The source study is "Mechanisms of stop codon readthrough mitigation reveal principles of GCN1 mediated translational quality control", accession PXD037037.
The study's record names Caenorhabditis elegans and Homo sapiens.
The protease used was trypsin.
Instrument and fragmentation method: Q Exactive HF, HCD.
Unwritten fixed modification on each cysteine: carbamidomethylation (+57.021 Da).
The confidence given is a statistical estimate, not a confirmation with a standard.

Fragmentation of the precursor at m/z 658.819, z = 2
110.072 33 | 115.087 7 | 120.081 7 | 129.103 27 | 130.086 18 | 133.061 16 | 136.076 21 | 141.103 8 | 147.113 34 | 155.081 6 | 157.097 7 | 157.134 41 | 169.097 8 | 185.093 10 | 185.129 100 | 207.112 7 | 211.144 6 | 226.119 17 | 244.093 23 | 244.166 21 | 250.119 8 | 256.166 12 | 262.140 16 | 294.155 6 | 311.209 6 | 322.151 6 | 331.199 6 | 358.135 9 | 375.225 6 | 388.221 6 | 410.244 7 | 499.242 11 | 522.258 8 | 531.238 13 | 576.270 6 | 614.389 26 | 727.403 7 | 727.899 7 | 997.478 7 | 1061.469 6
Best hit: LAAPSHW(+31.99)M(+15.99)LDK, leaning
Annotation: y1 = 147.113; y2 = 262.140; y3 = 375.225; y4 = 522.258; y8 = 1061.469; y8^2+ = 531.238; b2 = 185.129; b3 = 256.166; y1-H2O = 129.103; y1-NH3 = 130.086; y8-CH4SO = 997.478; y8-CH4SO^2+ = 499.242; a2 = 157.134; internal-AP-CO = 141.103; internal-PS-CO = 157.097; internal-AP = 169.097; internal-PS = 185.093; internal-PSH = 322.151; Imm-H = 110.072